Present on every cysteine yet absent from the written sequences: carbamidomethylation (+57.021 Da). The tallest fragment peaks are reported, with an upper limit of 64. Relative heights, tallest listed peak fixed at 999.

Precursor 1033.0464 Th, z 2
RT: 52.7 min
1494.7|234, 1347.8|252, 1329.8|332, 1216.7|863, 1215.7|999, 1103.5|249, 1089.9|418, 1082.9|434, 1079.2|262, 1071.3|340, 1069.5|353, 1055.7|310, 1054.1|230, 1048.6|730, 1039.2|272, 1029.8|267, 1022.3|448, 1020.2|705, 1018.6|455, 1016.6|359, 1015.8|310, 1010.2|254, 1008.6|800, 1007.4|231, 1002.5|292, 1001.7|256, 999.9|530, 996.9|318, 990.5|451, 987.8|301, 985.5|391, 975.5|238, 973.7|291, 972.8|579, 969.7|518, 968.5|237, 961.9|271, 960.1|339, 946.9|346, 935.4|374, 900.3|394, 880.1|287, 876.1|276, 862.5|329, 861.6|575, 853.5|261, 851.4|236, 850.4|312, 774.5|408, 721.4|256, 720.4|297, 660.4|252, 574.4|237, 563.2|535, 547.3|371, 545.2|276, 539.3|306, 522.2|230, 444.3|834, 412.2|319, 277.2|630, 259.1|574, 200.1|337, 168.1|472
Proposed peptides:
1. YLSQMNIPVWIYLPAEK [90%]
Modifications: none
Formula: C99H149N21O25S
Monoisotopic mass: 2064.0754 Da
Precursor mass error: +1.4 ppm
Matched intensity: 18%
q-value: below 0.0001
Protein: Uncharacterized protein (Nmar_1158, A9A5P9)
Organism: Nitrosopumilus maritimus
Identified fragments:
mz,ion
277.2,b2+
444.3,y4+
720.4,y6+ or b6-NH3+
850.4,b7+
1001.7,y8-H2O+
1002.5,y8-NH3+
1215.7,y10+
1216.7,y10+ 13C

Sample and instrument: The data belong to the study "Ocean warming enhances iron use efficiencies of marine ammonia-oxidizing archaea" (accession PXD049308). Source species: Nitrosopumilus maritimus SCM1. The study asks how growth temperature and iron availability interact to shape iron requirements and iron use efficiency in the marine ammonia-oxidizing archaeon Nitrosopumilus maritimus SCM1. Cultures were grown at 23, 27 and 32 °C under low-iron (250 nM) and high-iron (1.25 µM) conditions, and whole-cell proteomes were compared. Sample details: strain: SCM1; material: whole cells; medium: trace metal clean medium with 1 mM ammonia. Protease used: trypsin. Instrument = Orbitrap Fusion. MS2 resolution: low (0.5 m/z tolerance).